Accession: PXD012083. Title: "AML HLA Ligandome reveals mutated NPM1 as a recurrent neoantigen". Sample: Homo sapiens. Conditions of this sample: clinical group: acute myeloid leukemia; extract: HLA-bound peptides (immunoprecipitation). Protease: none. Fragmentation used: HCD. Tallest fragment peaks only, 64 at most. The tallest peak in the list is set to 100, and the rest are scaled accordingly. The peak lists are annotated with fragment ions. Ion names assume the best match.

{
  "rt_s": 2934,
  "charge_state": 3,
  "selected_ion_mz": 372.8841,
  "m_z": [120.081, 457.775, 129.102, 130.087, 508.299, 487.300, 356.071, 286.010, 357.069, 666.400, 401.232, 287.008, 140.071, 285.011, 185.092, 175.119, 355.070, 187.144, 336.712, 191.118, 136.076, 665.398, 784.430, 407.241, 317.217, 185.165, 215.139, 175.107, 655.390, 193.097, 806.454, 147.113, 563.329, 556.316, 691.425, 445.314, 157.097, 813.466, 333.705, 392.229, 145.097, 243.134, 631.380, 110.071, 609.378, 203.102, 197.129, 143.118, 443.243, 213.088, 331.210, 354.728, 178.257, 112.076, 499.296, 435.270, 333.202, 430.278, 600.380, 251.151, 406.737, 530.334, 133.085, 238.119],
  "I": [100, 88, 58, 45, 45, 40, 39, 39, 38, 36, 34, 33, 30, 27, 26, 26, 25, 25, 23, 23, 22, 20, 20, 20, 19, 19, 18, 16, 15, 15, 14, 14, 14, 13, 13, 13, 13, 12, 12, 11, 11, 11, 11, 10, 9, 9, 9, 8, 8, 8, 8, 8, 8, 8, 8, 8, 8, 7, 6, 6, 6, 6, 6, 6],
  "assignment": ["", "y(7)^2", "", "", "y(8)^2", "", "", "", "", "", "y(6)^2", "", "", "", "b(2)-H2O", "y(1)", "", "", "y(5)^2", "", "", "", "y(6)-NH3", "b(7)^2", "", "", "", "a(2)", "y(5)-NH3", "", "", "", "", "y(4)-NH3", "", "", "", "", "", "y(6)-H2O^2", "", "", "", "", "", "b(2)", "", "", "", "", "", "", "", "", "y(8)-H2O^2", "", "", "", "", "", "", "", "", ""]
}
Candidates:
- TTLEVLRER, probability 0.99
Theoretical neutral mass: 1115.6299 Da
Precursor error: +0.5 ppm
Matched intensity: 27%
Cleavages seen: 6 of 8
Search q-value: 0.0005
Source protein: Sperm-associated antigen 5 (SPAG5, Q96R06)
Protein's organism: Homo sapiens
Neutral mass: 1115.630 Da